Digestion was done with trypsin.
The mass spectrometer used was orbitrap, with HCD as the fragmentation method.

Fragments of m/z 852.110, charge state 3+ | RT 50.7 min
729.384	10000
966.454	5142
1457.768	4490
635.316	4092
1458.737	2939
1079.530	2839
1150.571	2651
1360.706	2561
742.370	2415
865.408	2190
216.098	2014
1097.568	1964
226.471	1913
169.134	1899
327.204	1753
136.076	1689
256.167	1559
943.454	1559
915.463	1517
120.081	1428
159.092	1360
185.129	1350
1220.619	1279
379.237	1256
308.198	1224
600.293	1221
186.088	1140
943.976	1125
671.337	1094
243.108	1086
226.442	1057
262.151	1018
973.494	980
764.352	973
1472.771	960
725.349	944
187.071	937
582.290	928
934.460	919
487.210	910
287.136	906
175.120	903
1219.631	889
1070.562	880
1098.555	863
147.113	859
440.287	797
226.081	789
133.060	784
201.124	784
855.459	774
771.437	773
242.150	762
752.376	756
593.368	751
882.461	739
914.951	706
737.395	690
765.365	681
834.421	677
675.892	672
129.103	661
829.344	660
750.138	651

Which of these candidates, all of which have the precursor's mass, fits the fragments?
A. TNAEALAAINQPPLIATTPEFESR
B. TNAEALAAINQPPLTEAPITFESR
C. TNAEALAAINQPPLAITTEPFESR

C (TNAEALAAINQPPLAITTEPFESR).

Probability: 0.99
Explained peaks:
175.120 y1
262.151 y2
635.316 y5
764.352 y6
865.408 y7
966.454 y8
1079.530 y9
1150.571 y10
1360.706 y12
1457.768 y13
729.384 y13^2
216.098 b2
287.136 b3
487.210 b5
600.293 b6
671.337 b7
742.370 b8
855.459 b9
1097.568 b11
582.290 b6-H2O
725.349 b8-NH3
1458.737 b15-NH3
185.129 int AL
186.088 int NA
243.108 int NQ
256.167 int ALA
308.198 int PPL
327.204 int ALAA
379.237 int PPLA
593.368 int PPLAIT
120.081 imm. F